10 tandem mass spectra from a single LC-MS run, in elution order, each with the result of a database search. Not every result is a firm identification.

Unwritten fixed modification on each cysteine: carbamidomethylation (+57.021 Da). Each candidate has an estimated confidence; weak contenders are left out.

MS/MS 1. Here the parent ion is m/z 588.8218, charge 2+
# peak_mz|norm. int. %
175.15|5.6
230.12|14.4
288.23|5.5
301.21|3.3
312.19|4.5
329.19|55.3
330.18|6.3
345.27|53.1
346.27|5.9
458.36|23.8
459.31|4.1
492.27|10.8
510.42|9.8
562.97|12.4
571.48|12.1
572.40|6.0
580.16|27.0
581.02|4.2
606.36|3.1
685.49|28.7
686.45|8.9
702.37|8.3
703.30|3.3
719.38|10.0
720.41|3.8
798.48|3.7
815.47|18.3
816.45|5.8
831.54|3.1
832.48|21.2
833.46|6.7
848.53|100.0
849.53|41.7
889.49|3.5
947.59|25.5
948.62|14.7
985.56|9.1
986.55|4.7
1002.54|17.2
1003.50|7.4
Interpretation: NDVYNLLGIR (99%)
Backbone bonds with an ion: 8 of 9
Identified fragments: 848.53 y7+; 329.19 b3+; 345.27 y3+; 849.53 y7+ 13C; 685.49 y6+; 580.16 p-H2O++; 947.59 y8+; 458.36 y4+; 832.48 b7+; 815.47 b7-NH3+; 1002.54 b9+; 948.62 y8+ 13C; 230.12 b2+; 571.48 y5+; 492.27 b4+; 719.38 b6+; 985.56 b9-NH3+; 686.45 y6+ 13C; 702.37 b6-NH3+; 1003.50 b9+ 13C; 833.46 b7+ 13C; 572.40 y5+ 13C; 816.45 b7-NH3+ 13C; 175.15 y1+; 288.23 y2+; 986.55 b9-NH3+ 13C; 312.19 b3-NH3+; 459.31 y4+ 13C; 720.41 b6+ 13C; 889.49 b8+; 703.30 b6-NH3+ 13C; 301.21 a3+; 831.54 y7-NH3+; 606.36 b5+

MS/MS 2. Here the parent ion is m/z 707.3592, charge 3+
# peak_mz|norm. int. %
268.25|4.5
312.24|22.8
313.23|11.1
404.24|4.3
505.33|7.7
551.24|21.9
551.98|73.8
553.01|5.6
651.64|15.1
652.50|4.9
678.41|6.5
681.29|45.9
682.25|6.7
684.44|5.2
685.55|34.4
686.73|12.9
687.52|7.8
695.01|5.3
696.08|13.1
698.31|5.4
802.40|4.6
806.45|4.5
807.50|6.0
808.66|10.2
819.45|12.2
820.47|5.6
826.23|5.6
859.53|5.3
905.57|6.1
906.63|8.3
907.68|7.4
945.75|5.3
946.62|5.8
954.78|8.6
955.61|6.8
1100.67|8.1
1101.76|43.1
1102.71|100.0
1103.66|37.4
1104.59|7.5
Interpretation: VISAVEMASVSNISNLTNDR (90%)
Backbone bonds with an ion: 7 of 19
Identified fragments: 651.64 b13++ or y12-H2O++; 696.08 y13++; 819.45 y7+; 808.66 b16++; 954.78 y18++; 505.33 y4+; 820.47 y7+ 13C; 826.23 y15++; 695.01 b14++; 802.40 y7-NH3+; 404.24 y3+

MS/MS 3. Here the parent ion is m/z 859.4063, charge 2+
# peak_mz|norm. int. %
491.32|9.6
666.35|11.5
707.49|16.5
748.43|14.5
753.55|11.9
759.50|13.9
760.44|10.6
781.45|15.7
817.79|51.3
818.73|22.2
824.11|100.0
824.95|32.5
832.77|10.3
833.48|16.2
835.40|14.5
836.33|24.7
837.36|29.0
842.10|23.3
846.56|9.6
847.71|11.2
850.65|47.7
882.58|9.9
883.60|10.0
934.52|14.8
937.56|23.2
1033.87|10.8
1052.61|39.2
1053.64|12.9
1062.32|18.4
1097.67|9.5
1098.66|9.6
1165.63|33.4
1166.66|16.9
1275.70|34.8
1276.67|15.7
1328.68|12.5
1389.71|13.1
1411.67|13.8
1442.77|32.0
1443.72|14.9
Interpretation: FQNYLDTEFENLGK (99%)
Backbone bonds with an ion: 7 of 13
Identified fragments: 850.65 p-H2O++; 1052.61 y9+; 1165.63 y10+; 1442.77 y12+; 937.56 y8+; 1166.66 y10+ 13C; 707.49 y6+; 781.45 b6+; 1443.72 y12+ 13C; 1053.64 y9+ 13C; 1328.68 y11+; 666.35 b5+; 882.58 b7+

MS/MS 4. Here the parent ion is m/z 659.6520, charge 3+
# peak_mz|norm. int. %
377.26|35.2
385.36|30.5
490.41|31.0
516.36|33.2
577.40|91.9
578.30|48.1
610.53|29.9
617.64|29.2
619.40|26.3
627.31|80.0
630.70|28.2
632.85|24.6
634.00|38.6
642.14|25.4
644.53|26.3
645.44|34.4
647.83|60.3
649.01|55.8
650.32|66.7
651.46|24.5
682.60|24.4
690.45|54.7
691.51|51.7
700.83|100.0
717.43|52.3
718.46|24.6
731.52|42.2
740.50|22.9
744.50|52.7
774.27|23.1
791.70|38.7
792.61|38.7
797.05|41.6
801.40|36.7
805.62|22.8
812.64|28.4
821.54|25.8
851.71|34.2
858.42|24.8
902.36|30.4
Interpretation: DELSVDGNQDVDISITTR (90%)
Backbone bonds with an ion: 8 of 17
Identified fragments: 700.83 b13++; 577.40 y5+; 690.45 y6+; 744.50 b14++; 717.43 y13++; 377.26 y3+; 851.71 b16++; 490.41 y4+; 902.36 b17++; 644.53 b12++; 805.62 y7+

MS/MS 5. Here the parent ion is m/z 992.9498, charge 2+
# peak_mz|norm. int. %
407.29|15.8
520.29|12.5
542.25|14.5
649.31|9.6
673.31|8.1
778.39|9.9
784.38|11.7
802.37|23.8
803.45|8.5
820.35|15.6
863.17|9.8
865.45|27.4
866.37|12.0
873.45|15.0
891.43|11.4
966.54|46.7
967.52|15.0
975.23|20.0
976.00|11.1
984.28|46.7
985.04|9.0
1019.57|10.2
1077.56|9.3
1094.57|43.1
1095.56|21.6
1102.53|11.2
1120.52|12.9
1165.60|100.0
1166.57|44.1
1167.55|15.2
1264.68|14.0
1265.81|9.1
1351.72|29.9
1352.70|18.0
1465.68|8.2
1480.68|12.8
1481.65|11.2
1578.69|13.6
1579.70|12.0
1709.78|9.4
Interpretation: EMIMESVAQTSEELMEK (99%)
Backbone bonds with an ion: 13 of 16
Identified fragments: 1165.60 y10+; 966.54 y8+; 984.28 p-H2O++; 1166.57 y10+ 13C; 1094.57 y9+; 1351.72 y12+; 865.45 y7+; 802.37 b7-H2O+; 1095.56 y9+ 13C; 1352.70 y12+ 13C; 407.29 y3+; 820.35 b7+; 873.45 b8-H2O+; 967.52 y8+ 13C; 1264.68 y11+; 1578.69 b14+; 1120.52 b10+; 1480.68 y13+; 520.29 y4+; 1579.70 b14+ 13C; 866.37 y7+ 13C; 891.43 b8+; 1102.53 b10-H2O+; 1481.65 y13+ 13C; 1019.57 b9+; 778.39 y6+; 863.17 y15++; 649.31 y5+; 1709.78 b15+; 1077.56 y9-NH3+; 1265.81 y11+ 13C; 803.45 b7-H2O+ 13C; 1465.68 b13+

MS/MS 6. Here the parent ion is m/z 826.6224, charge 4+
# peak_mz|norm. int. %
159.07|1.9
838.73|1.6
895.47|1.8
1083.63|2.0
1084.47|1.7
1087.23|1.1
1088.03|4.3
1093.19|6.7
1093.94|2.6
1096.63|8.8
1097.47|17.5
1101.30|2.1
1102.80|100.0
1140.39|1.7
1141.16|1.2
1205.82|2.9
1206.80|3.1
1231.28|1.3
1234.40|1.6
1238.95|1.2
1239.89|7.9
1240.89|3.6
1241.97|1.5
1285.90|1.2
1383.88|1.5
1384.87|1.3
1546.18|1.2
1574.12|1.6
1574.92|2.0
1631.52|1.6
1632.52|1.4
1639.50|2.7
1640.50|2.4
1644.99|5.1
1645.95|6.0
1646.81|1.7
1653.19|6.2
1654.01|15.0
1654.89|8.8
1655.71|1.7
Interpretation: EFGGMTPTGMTFGELASMTGGGVQTPGFMGHGR (60%)
Identified fragments: 1097.47 y22++

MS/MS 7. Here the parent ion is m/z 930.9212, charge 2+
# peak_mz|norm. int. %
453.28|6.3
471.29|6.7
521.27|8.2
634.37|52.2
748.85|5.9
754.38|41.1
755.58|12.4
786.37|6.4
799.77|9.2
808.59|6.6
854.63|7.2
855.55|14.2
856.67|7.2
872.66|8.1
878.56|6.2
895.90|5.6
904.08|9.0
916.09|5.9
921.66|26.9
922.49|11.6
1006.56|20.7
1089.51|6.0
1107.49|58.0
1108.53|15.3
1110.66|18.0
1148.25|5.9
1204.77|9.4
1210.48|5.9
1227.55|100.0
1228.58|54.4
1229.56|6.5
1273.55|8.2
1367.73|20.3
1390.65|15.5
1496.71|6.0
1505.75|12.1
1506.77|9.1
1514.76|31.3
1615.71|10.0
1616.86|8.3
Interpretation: ELLDYPCDTPYFTQV (99%)
Backbone bonds with an ion: 9 of 14
Identified fragments: 1227.55 y10+; 1107.49 b9+; 1228.58 y10+ 13C; 634.37 b5+; 754.38 y6+; 1514.76 b12+; 1006.56 b8+; 1367.73 b11+; 1390.65 y11+; 1108.53 b9+ 13C; 855.55 y7+; 755.58 y6+ 13C; 1505.75 y12+; 1615.71 b13+; 1204.77 b10+; 1506.77 y12+ 13C; 1616.86 b13+ 13C; 856.67 y7+ 13C; 471.29 b4+; 453.28 b4-H2O+; 1496.71 b12-H2O+; 1089.51 b9-H2O+; 1210.48 y10-NH3+

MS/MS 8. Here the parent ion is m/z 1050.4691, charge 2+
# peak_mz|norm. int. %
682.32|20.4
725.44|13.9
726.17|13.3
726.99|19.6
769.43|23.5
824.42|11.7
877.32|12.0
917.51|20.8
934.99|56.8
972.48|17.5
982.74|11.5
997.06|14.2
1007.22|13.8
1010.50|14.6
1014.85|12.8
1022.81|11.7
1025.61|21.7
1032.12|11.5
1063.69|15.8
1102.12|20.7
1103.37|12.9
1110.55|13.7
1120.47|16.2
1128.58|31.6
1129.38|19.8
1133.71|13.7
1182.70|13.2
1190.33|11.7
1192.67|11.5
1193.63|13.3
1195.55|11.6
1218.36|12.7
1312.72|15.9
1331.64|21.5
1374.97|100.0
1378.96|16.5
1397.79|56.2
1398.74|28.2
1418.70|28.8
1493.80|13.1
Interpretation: NAVDMGAEAIMDLSSFGDTR (90%)
Backbone bonds with an ion: 4 of 19
Identified fragments: 1128.58 y10+; 1418.70 b14+; 769.43 y7+; 1331.64 b13+; 682.32 y6+; 1129.38 y10+ 13C; 972.48 b10+; 1312.72 y12+; 1110.55 y10-H2O+

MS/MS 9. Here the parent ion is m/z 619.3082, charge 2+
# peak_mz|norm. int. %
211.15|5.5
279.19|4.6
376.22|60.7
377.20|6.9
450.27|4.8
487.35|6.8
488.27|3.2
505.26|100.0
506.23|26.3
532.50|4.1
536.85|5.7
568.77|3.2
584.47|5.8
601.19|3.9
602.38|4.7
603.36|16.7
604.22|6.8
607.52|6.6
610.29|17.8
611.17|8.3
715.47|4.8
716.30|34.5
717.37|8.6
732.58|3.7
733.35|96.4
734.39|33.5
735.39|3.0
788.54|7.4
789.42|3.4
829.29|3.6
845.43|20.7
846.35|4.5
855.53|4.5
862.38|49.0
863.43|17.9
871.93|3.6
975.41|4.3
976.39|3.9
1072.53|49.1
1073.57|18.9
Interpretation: DGNYGLIEPIF (99%)
Backbone bonds with an ion: 5 of 10
Identified fragments: 505.26 y4+; 733.35 b7+; 376.22 y3+; 1072.53 b10+; 862.38 b8+; 716.30 b7-NH3+; 734.39 b7+ 13C; 506.23 y4+ 13C; 845.43 b8-NH3+; 1073.57 b10+ 13C; 863.43 b8+ 13C; 610.29 p-H2O++; 603.36 b6-NH3+; 717.37 b7-NH3+ 13C; 788.54 y7+; 377.20 y3+ 13C; 604.22 b6-NH3+ 13C; 487.35 y4-H2O+; 450.27 b4+; 715.47 b7-H2O+; 602.38 b6-H2O+; 279.19 y2+; 846.35 b8-NH3+ 13C; 789.42 y7+ 13C

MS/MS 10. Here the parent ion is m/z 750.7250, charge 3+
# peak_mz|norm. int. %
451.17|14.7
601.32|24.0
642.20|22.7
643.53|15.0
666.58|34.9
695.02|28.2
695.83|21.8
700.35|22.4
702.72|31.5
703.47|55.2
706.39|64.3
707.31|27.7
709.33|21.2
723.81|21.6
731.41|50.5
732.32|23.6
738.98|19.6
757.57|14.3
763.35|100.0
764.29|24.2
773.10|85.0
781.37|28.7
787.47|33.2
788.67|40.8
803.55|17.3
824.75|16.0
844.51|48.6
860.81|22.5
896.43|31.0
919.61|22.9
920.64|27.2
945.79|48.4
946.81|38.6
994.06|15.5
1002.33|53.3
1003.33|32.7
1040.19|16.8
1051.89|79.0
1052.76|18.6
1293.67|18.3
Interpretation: FVVGASAGVDPSIMGVGPIFSSR (90%)
Backbone bonds with an ion: 8 of 22
Identified fragments: 763.35 y7+; 773.10 b17++; 1051.89 y22++; 706.39 y6+; 1002.33 y21++; 788.67 b9+; 666.58 b14++; 781.37 y15++; 695.02 b15++; 707.31 y6+ 13C; 764.29 y7+ 13C; 919.61 y9+

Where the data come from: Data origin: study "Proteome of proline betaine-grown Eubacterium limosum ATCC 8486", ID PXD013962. The origin of the sample is Eubacterium limosum. Protein digestion was performed with trypsin. Tandem mass spectra were obtained on Orbitrap Fusion. Low-resolution MS/MS; allow 0.5 m/z on fragment masses.